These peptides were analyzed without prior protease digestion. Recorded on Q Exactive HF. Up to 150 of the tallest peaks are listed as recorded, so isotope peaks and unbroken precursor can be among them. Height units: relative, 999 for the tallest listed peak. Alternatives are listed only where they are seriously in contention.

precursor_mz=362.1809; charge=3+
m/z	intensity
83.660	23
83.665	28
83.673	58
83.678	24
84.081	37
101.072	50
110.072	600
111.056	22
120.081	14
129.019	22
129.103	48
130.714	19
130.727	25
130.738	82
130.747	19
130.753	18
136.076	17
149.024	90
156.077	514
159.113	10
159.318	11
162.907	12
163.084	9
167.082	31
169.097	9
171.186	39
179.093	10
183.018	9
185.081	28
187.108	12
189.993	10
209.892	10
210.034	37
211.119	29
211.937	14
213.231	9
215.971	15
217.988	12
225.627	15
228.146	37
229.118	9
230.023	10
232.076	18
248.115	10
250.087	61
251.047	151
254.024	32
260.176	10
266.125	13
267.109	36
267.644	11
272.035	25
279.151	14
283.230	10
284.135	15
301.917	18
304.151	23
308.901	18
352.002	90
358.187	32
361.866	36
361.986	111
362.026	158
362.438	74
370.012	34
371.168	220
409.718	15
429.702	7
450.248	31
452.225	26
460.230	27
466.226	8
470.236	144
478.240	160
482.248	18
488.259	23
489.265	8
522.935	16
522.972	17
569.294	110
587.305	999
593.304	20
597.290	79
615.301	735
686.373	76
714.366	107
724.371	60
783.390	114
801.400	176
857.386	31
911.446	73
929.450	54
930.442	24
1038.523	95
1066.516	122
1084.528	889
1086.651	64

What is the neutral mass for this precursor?
Evaluating 3 × (m/z − 1.00728) gives 1083.521 Da.

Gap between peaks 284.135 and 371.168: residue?
The distance between the peaks is 87.033, which fits the residue mass of serine (S), 87.032.

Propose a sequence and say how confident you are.
ARYSHVSQH
Confidence in the match: very high

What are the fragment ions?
[(101.072, "imm(Q)"), (110.072, "imm(H)"), (136.076, "imm(Y)"), (156.077, "y1"), (159.113, "internal-VS-CO"), (169.097, "internal-VS-H2O"), (187.108, "internal-VS"), (211.119, "b2-NH3"), (228.146, "b2"), (266.125, "y2-H2O"), (267.109, "y2-NH3"), (284.135, "y2"), (304.151, "y5(2+)"), (371.168, "y3"), (450.248, "a4"), (452.225, "y4-H2O"), (460.230, "b4-H2O"), (470.236, "y4"), (478.240, "b4"), (587.305, "a5"), (597.290, "b5-H2O"), (615.301, "b5"), (686.373, "a6"), (714.366, "b6"), (783.390, "b7-H2O"), (801.400, "b7"), (857.386, "y7"), (911.446, "b8-H2O"), (929.450, "b8"), (1084.528, "parent")]

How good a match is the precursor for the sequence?
theoretical_mz=362.1809; error=-0.1 ppm.

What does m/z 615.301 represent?
The identity of the m/z 615.301 peak is b5: the first 5 residues (ARYSH), charge 1+.

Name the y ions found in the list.
y1, y2, y3, y4, y5 and y7.

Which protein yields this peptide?
Protein RRP5 homolog (PDCD11, Q14690), residues 1351 to 1359.